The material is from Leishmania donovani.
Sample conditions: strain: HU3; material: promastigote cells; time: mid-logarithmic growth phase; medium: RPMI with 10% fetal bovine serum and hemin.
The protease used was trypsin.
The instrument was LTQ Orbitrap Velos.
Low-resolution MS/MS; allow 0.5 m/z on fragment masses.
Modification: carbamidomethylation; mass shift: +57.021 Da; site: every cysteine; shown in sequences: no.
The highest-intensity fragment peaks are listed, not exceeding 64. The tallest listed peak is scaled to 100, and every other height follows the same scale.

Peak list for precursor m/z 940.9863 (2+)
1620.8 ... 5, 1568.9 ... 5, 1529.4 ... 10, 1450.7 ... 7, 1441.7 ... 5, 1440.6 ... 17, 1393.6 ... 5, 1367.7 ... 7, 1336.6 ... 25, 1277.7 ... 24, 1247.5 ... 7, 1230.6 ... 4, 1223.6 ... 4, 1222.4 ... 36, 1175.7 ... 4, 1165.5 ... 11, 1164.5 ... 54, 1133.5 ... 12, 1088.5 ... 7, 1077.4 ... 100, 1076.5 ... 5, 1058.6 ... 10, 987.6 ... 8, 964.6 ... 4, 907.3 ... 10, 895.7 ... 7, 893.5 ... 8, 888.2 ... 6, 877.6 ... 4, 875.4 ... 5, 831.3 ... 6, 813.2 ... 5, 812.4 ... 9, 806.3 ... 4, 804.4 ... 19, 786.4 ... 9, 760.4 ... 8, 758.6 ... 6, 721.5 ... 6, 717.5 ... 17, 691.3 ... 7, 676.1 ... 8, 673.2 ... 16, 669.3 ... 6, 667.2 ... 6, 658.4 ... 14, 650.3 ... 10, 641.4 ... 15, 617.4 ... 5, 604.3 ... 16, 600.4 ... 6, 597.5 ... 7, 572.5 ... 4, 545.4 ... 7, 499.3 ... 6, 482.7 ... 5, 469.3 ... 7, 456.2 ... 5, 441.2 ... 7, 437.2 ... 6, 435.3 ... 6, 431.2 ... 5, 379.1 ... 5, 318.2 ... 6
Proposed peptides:
* LLDVYLSPSSSDDLQTK [90%]
Mods: none; Elemental formula: C82H133N19O31; Theoretical neutral mass: 1879.9415 Da; Mass error: +8.8 ppm; Explained intensity: 42%; Cleavages seen: 5 of 16; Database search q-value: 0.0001; Organism: Leishmania donovani
What each peak is: 441.2: b4, 604.3: y5 or b5, 717.5: b6, 786.4: b7-H2O, 804.4: b7, 806.3: y7, 893.5: y8, 1077.4: y10, 1164.5: y11, 1165.5: y11 iso1, 1277.7: y12 or b12, 1440.6: y13, 1441.7: y13 iso1